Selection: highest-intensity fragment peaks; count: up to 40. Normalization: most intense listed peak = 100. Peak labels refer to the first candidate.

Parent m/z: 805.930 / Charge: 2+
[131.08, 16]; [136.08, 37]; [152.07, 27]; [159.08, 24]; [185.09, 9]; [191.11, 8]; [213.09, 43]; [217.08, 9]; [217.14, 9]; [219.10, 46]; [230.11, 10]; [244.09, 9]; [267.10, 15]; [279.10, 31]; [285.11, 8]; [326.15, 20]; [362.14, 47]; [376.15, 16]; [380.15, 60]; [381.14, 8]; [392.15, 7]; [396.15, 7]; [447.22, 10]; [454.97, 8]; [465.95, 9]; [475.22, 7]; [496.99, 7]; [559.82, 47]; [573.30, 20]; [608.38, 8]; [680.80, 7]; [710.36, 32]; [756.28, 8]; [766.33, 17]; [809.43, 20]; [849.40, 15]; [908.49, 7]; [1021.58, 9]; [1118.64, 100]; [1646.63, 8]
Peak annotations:
  136.08 immonium Y
  217.08 int DT
  279.10 b(2)
  326.15 int GNGP
  362.14 b(3)-18
  380.15 b(3)
  475.22 b(4)-18
  559.82 y(11)^2+
  573.30 y(6)
  710.36 y(7)
  809.43 y(8)
  908.49 y(9)
  1021.58 y(10)
  1118.64 y(11)
Shortlist:
#1 YDTLPIVVHGNGPTK (prob. 99%)
Elemental formula: C73H115N19O22 | Calculated monoisotopic mass: 1609.8464 Da | Bond coverage: 8 of 14 | Taxon: Homo sapiens | Observed mass: 1609.845 Da | Residues whose order the peaks leave open: Y1-D2, G10-K15

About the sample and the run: Sample source (organism): Homo sapiens. MS/MS fragmentation: HCD.